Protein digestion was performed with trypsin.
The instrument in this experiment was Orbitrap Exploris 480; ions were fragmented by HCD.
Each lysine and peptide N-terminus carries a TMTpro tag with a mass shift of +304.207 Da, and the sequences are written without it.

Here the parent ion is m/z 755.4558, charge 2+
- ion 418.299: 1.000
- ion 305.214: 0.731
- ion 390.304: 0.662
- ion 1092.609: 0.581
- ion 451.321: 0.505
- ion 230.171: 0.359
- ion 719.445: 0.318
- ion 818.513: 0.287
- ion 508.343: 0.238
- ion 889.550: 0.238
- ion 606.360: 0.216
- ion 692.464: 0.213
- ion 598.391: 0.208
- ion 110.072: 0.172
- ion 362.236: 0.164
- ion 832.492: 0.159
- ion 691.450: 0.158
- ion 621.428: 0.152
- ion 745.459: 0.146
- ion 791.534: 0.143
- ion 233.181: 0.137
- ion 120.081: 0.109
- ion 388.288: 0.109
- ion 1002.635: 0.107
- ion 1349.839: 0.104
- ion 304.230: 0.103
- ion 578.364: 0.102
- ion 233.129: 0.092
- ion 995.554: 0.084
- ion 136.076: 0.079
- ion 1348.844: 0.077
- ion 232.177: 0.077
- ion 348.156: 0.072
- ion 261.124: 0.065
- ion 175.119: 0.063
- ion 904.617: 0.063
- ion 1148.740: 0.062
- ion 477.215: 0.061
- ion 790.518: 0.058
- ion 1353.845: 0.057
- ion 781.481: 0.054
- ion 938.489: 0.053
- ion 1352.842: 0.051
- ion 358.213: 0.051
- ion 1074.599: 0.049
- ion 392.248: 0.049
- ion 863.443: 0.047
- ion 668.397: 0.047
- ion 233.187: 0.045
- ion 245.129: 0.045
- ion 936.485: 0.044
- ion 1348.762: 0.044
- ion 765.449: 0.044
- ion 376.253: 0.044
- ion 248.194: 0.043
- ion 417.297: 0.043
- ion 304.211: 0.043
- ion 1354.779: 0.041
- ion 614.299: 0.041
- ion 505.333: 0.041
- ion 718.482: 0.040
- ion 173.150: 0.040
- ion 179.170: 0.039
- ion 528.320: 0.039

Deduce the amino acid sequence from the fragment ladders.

Converting the precursor at m/z 755.4558 (2+) to neutral mass gives 1508.897 Da.

In the y series, reading runs from the C-terminus and begins at water plus a proton (19.018):
y1 451.321: +432.303 = K(+304.21)
y2 598.391: +147.070 = F
y3 745.459: +147.068 = F
y4 832.492: +87.033 = S
y5 995.554: +163.062 = Y
y6 1092.609: +97.055 = P
Last y -> MH+ (whole peptide): 417.30 = L/I with the terminal +304.21

Reading from the N-terminal end, the b series starts at a proton (1.007):
b1 418.299: +417.292 = L/I with the terminal +304.21
b? 765.449: +347.150 = a gap (residues unknown)
Subtracting water and the last b ion from MH+: 726.44 = a gap (residues unknown)

With a calculated mass of 1508.889 Da, IPYSFFK is the matched peptide. The steps do not tell L from I, so the letters chosen there are not shown by the ladders.

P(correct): 99%
Ions assigned:
m/z 418.299: b1
m/z 305.214: intact tag
m/z 390.304: a1
m/z 1092.609: y6
m/z 451.321: y1
m/z 598.391: y2
m/z 832.492: y4
m/z 745.459: y3
m/z 120.081: immonium F
m/z 995.554: y5
m/z 136.076: immonium Y
m/z 348.156: internal-PYS
m/z 1074.599: y6-H2O
m/z 765.449: b4
Likely also present: GPFLVALGK, charge 2, m/z 755.49; its peaks: y2 508.343, b3 606.360, y3 621.428, y4 692.464, b4 719.445, y5 791.534, b5 818.513, b6 889.550, y6 904.617, b7 1002.635, y8 1148.740